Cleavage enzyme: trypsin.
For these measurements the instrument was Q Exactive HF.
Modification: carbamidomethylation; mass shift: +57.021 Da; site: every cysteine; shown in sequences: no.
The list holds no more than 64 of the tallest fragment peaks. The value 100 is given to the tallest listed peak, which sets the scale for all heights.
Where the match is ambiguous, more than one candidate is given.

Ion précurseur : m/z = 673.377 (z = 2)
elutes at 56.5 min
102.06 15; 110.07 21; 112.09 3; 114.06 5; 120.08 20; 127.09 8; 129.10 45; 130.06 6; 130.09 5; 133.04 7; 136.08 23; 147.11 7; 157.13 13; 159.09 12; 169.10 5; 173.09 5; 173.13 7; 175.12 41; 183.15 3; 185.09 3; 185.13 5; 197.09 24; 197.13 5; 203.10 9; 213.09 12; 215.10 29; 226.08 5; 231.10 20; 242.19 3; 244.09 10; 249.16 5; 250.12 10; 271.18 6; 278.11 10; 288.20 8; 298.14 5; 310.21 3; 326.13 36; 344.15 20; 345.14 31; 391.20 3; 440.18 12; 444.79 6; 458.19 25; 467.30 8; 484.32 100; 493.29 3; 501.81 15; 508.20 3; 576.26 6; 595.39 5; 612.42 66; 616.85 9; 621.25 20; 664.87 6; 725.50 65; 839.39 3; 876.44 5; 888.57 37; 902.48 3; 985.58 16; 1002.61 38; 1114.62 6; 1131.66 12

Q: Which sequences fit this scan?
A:
  [+42.0106]-ATENYIKPVLR	99%

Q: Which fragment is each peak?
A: y4 (484.32), y5 (612.42), y6 (725.50), y1 (175.12), y8 (1002.61), y7 (888.57), b3-H2O (326.13), int TEN (345.14), b2 (215.10), b4 (458.19), b2-H2O (197.09), Y immonium (136.08), b5 (621.25), int TE (231.10), b3 (344.15), y8-NH3 (985.58), E immonium (102.06), y8^2 (501.81), int TE-H2O (213.09), b4-H2O (440.18), y9 (1131.66), int NY-CO (250.12), int NY (278.11), int EN (244.09), int TE-CO (203.10), y10^2 (616.85), y4-NH3 (467.30), y2 (288.20), y2-NH3 (271.18), y7^2 (444.79), parent-NH3^2 (664.87), y9-NH3 (1114.62), y5-NH3 (595.39), b1 (114.06), int PV (197.13), int EN-H2O (226.08), int IK (242.19), int TENY (508.20), y8-NH3^2 (493.29), R-NH3 immonium (112.09), int PVL (310.21), int NYI (391.20)

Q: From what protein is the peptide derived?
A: Septin (DPMN_013762, A0A9D4N610), residues 2 to 12.